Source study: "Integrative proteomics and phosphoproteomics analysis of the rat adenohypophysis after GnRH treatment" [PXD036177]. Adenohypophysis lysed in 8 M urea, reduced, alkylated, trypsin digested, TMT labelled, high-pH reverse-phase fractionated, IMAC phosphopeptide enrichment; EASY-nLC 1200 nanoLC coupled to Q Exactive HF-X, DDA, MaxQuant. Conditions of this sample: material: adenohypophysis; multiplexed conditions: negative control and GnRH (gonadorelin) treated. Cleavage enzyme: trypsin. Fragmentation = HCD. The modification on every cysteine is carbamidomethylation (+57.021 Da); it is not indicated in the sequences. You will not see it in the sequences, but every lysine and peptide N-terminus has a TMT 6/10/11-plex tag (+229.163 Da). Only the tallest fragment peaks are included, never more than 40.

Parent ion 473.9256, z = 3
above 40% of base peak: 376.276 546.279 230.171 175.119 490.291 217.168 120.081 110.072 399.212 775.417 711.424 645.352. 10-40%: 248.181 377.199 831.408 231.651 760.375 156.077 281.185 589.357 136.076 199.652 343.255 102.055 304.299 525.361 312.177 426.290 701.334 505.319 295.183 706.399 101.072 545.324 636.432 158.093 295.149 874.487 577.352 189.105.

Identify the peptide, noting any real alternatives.
M(+15.99)IVADVFSHR 0.99

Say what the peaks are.
| m/z | ion |
|---|---|
| 110.072 | immonium H |
| 120.081 | immonium F |
| 158.093 | y1-NH3 |
| 175.119 | y1 |
| 230.171 | tag ion |
| 295.149 | y2-NH3 |
| 312.177 | y2 |
| 377.199 | b1 |
| 399.212 | y3 |
| 426.290 | b2-CH4SO |
| 490.291 | b2 |
| 525.361 | b3-CH4SO |
| 546.279 | y4 |
| 589.357 | b3 |
| 645.352 | y5 |
| 711.424 | b5-CH4SO |
| 760.375 | y6 |
| 775.417 | b5 |
| 831.408 | y7 |
| 874.487 | b6 |

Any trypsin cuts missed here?
Zero.